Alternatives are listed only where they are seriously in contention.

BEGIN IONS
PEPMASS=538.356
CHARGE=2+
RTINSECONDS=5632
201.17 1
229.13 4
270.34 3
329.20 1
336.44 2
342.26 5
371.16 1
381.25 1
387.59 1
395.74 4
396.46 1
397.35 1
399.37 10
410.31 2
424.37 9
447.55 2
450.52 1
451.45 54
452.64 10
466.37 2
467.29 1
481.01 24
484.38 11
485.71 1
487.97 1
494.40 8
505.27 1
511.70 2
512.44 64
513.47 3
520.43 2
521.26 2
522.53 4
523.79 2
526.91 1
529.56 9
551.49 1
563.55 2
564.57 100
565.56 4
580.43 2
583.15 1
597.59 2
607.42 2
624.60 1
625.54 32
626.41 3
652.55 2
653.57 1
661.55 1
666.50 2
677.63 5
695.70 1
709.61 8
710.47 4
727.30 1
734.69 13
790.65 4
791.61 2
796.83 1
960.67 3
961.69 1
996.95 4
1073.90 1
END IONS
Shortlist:
1. DLLGIIK[TMTpro]: good
2. DLLGLLK[TMTpro]: speculative
These differ only by I and L, which have the same mass.
Mods: a TMTpro tag on K7 | Molecular formula: C44[13C]7H91N9[15N]2O13 | Intensity explained: 82% | Bonds covered: 6 of 6 | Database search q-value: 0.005 | Neutral mass: 1074.697 Da
Interpreted peaks under the best match:
229.13 b2
342.26 b3
399.37 b4
424.37 y5++
451.45 y1
452.64 y1 M+1
481.01 y6++
484.38 a5
494.40 b5-H2O
512.44 b5
513.47 b5 M+1
529.56 precursor-H2O++
564.57 y2
565.56 y2 M+1
597.59 a6
625.54 b6
626.41 b6 M+1
677.63 y3
734.69 y4
960.67 y6
961.69 y6 M+1

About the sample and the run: In terms of species, the sample is from Homo sapiens. Recorded for this sample: strain: Ramos; material: cells. Enzyme used for proteolysis: trypsin. How were the ions fragmented? By CID. Fragment m/z values are accurate only to about 0.5.